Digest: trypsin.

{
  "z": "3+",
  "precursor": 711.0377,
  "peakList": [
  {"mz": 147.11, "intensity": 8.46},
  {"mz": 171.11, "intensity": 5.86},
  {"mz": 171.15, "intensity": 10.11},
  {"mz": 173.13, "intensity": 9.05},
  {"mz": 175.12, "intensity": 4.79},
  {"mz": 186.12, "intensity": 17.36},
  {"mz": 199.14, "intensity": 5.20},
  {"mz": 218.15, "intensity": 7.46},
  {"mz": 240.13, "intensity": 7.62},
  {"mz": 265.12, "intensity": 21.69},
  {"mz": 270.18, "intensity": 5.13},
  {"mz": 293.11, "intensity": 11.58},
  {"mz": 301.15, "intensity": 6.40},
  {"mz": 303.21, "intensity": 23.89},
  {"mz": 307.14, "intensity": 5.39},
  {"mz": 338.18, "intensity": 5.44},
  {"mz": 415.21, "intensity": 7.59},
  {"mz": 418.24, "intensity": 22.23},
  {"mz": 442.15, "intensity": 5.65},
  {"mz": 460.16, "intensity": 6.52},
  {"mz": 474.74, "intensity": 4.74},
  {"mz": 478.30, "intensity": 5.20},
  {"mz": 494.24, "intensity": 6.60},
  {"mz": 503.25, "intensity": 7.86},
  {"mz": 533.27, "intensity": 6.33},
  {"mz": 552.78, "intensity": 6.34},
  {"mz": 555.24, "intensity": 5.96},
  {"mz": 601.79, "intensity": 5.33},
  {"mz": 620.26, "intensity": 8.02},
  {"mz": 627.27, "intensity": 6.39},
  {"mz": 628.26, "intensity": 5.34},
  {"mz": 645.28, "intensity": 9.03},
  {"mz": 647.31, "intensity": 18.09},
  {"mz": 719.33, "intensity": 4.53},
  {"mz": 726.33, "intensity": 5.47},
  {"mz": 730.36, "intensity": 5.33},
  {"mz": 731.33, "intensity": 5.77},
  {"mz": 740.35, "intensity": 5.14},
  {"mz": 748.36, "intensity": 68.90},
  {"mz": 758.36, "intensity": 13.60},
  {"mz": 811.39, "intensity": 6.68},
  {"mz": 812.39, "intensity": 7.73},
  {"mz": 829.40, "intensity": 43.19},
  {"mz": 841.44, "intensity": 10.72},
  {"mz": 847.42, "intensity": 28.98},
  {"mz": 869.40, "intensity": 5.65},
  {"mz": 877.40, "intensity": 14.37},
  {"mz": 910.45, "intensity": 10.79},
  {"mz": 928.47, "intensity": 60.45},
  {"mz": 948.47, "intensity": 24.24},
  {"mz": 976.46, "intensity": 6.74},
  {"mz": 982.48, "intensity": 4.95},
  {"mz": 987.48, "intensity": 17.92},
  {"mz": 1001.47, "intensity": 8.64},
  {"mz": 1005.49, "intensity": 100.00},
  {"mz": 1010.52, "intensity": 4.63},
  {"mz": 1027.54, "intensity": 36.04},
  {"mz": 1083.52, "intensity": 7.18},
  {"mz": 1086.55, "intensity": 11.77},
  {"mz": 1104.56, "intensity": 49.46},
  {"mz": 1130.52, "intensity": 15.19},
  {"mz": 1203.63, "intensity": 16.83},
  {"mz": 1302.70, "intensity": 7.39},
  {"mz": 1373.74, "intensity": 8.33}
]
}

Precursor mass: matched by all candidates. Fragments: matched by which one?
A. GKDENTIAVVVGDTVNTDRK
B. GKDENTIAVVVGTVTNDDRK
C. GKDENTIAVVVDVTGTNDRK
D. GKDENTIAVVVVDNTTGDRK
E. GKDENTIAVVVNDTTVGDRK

Choice B, GKDENTIAVVVGTVTNDDRK.

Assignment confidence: confident
What each peak is:
y1	147.11
internal AV	171.11
internal VV-28	171.15
b2	186.12
internal VV	199.14
internal AVV	270.18
b3	301.15
y2	303.21
b8^2+	415.21
y3	418.24
internal DENT	460.16
y8^2+	474.74
y9-18^2+	494.24
y9^2+	503.25
y4	533.27
y10^2+	552.78
b6-18	627.27
b6-17	628.26
b6	645.28
y5	647.31
y6-17	731.33
b7-18	740.35
y6	748.36
b7	758.36
b8-18	811.39
b8	829.40
y7	847.42
b9-18	910.45
b9	928.47
y8	948.47
y9-18	987.48
y9	1005.49
b10-17	1010.52
b10	1027.54
y10-18	1086.55
y10	1104.56
y11	1203.63
y12	1302.70
y13	1373.74